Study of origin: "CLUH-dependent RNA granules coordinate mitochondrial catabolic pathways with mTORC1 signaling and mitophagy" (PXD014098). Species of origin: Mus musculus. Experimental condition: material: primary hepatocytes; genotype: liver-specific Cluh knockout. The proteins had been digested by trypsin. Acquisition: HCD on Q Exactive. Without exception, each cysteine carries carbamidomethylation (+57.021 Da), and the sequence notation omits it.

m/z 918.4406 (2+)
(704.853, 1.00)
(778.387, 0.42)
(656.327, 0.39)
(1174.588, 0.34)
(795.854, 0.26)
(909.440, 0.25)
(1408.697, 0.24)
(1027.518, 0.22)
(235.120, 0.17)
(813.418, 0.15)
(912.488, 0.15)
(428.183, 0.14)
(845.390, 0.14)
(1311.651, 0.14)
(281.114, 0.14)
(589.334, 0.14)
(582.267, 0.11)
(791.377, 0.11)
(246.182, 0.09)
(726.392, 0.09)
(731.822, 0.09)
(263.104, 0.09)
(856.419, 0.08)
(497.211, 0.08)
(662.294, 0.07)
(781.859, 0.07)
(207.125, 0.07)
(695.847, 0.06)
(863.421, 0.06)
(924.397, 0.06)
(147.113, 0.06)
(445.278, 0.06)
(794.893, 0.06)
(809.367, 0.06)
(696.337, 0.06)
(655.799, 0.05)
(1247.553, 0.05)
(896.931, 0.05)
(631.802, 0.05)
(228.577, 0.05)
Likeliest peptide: not identified
Observed mass: 1834.867 Da